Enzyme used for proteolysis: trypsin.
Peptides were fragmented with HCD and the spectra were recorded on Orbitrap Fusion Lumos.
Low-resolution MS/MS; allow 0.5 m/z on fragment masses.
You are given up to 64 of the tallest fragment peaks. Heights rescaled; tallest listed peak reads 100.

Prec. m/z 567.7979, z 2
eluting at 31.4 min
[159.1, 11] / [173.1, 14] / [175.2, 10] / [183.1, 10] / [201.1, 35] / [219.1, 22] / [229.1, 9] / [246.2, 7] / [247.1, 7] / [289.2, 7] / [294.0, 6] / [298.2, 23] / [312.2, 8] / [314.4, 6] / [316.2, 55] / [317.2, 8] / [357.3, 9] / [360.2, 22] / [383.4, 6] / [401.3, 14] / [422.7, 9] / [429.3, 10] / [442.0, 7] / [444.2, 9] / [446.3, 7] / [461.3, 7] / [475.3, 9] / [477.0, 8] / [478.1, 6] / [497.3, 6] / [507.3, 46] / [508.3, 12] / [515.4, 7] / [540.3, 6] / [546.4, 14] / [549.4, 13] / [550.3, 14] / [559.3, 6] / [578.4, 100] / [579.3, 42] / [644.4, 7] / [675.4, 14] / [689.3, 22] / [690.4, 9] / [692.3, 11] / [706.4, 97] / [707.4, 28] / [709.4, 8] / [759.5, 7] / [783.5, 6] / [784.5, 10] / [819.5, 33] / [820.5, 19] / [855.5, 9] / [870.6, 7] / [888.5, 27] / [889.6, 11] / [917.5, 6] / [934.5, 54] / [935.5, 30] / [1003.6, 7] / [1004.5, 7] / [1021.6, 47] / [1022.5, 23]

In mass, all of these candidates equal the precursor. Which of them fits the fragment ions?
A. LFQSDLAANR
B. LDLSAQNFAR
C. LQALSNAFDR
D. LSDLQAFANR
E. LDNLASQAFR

D
How many b and y ions match? 4 for A, 8 for B, 4 for C, 12 for D and 3 for E.

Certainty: very strong, 99%
Assignments: 578.4 y5 | 706.4 y6 | 316.2 b3 | 934.5 y8 | 1021.6 y9 | 507.3 y4 | 579.3 y5 isotope | 201.1 b2 | 819.5 y7 | 935.5 y8 isotope | 707.4 y6 isotope | 1022.5 y9 isotope | 298.2 b3-H2O | 689.3 y6-NH3 | 360.2 y3 | 820.5 y7 isotope | 173.1 a2 | 401.3 a4 | 508.3 y4 isotope | 183.1 b2-H2O | 175.2 y1 | 429.3 b4 | 690.4 y6-NH3 isotope | 1003.6 y9-H2O | 289.2 y2 | 917.5 y8-NH3 | 540.3 b5-NH3